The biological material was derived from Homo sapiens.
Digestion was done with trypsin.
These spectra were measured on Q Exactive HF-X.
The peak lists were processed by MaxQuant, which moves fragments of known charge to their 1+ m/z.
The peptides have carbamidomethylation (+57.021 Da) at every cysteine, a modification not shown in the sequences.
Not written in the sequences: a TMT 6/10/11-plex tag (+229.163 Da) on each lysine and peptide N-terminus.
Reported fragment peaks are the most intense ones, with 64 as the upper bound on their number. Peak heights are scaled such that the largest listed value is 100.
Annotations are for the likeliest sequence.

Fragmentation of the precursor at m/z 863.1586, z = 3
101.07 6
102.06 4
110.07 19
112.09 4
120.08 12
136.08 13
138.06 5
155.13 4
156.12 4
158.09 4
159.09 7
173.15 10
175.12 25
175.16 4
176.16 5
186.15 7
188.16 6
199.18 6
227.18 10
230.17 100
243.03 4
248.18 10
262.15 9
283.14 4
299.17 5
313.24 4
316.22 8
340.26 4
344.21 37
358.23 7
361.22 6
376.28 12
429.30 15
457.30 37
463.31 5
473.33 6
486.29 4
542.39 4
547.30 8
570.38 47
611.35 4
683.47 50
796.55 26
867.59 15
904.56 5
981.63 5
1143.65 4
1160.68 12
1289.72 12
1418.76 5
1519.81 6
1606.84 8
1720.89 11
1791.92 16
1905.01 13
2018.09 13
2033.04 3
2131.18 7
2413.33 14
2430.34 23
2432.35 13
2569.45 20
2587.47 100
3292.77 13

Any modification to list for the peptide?
No, there is none to report.

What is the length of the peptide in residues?
18 residues long.

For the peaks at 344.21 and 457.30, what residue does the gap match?
Gap: 113.09 | Match: leucine or isoleucine (L/I) | Residue mass: 113.08

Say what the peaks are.
230.17 [cleaved tag] | 2587.47 [precursor+] | 683.47 [b4+] | 570.38 [b3+] | 457.30 [b2+] | 344.21 [b1+] | 796.55 [b5+] | 175.12 [y1+] | 1791.92 [y13+] | 429.30 [a2+] | 867.59 [b6+] | 1905.01 [y14+] | 2018.09 [y15+] | 1160.68 [y7+] | 1289.72 [y8+] | 1720.89 [y12+] | 227.18 [internal-LL] | 262.15 [y2+] | 547.30 [y4+] | 1606.84 [y11+] | 316.22 [a1+] | 159.09 [Imm-W] | 2131.18 [y16+] | 101.07 [Imm-Q] | 199.18 [internal-LL-CO] | 1519.81 [y10+] | 361.22 [y3+] | 981.63 [b7+] | 1418.76 [y9+] | 904.56 [y5+] | 299.17 [internal-LAN] | 542.39 [a3+] | 1143.65 [y7-NH3+] | 158.09 [y1-NH3+] | 340.26 [internal-LLL] | 112.09 [Imm-R-NH3] | 102.06 [Imm-E]

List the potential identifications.
#1 NLLLLANSTEEQQKWVSR: 99%

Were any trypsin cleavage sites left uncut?
Uncut after K14; total 1.

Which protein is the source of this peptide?
Rho-associated protein kinase 2 (ROCK2, O75116), residues 1326 to 1343.

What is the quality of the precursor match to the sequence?
Taking 863.1585 as the calculated m/z, the error equals +0.2 ppm.